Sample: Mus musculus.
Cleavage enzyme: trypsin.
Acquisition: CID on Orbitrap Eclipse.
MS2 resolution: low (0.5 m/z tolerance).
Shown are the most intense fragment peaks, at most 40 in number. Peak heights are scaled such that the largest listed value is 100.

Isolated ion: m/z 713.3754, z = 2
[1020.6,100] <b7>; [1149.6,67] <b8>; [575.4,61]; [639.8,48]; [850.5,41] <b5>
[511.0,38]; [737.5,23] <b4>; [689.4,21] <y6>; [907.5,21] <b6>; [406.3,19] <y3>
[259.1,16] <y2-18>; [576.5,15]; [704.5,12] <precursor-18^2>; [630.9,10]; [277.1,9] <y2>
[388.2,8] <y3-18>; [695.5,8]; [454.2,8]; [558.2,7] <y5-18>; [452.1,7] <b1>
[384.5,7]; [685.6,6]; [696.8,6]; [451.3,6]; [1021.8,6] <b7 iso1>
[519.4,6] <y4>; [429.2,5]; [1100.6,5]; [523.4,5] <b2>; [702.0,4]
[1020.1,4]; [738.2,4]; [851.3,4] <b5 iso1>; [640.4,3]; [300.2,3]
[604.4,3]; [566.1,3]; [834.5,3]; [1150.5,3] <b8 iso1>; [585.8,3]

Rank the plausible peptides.
(+304.21)-FADVLGLEEE
Certainty: firm

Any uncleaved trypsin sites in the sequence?
It has none.

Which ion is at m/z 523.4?
Ion b2 is the peak at m/z 523.4: the first 2 residues (FA), charge 1+.

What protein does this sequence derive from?
Ubiquitin carboxyl-terminal hydrolase isozyme L1 (Uchl1, Q9R0P9), residues 28 to 37.

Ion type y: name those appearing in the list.
y2, y3, y4 and y6.